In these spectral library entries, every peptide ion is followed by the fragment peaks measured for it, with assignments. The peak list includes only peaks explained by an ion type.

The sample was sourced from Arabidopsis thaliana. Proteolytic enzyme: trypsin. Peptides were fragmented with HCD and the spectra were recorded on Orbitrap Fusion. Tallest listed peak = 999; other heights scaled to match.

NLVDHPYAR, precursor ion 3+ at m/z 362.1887
86.097 208 immonium L/I
87.056 71 a1
110.073 460 immonium H
136.078 100 immonium Y
158.094 37 y1-NH3
175.121 123 y1
200.142 225 a2
225.102 122 internal-DH-CO
229.132 36 y2-NH3
233.132 59 internal-PY-CO
235.122 28 internal-HP
246.160 118 y2
253.097 257 internal-DH
253.644 170 y4²⁺
261.128 38 internal-PY
310.179 22 b3-NH3
322.174 146 y5²⁺
332.166 38 internal-PYA
352.167 58 internal-VDH
370.684 72 y6-H2O²⁺
379.689 73 y6²⁺
392.200 24 y3-NH3
409.226 241 y3
420.217 35 y7-H2O²⁺
429.223 69 y7²⁺
488.269 24 y4-H2O
489.254 73 y4-NH3
506.281 999 y4
643.340 83 y5
758.369 23 y6
P(correct): 0.99

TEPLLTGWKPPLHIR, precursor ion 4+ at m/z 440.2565
102.055 28 immonium E
110.071 23 immonium H
141.065 21 internal-TG-H2O
159.076 42 internal-TG
159.092 189 immonium W
175.119 60 y1
183.149 351 internal-PL-CO
187.145 19 internal-LT-CO
199.180 46 internal-LL-CO
203.103 485 a2
211.144 217 internal-PL
213.135 27 y3²⁺
215.140 22 internal-LT
216.113 28 internal-GW-CO
227.175 26 internal-LL
231.098 157 b2
244.108 32 internal-GW
254.150 39 internal-LTG-H2O
272.160 19 internal-LTG
288.204 38 y2
315.182 46 internal-WK
318.203 92 y5²⁺
324.227 43 internal-PLL
345.155 59 internal-TGW
366.730 330 y6²⁺
382.734 35 y13⁴⁺
382.986 36 y13⁴⁺ M+1
425.263 97 y3
430.777 59 y7²⁺
445.255 32 internal-PPLH
458.240 31 internal-LTGW
482.295 26 internal-PLLTG
538.346 47 y4
552.326 46 y9²⁺
558.339 23 internal-PPLHI
602.851 113 y10²⁺
618.372 18 y5-NH3
635.398 331 y5
659.392 97 y11²⁺
668.378 19 internal-PLLTGW
715.424 64 y6-NH3
715.936 49 y12²⁺
732.450 999 y6
860.543 90 y7
1103.639 29 y9
1204.690 25 y10
P(correct): 0.99

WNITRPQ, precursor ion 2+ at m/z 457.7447
84.044 39 immonium Q-NH3
86.096 188 immonium L/I
101.071 28 immonium Q
112.086 30 immonium R-NH3
147.076 59 y1
159.091 999 immonium W
200.140 41 internal-NI-CO
227.102 26 y2-NH3
228.134 24 internal-NI
244.129 339 y2
258.156 48 internal-TR
284.103 390 b2-NH3
301.129 180 b2
371.240 65 internal-ITR
383.204 41 y3-NH3
400.230 140 y3
414.215 24 b3
449.231 55 parent-NH3²⁺
484.249 31 y4-NH3
485.283 65 internal-NITR
501.277 686 y4
614.361 694 y5
711.376 217 y6-NH3
728.403 790 y6
P(correct): 0.99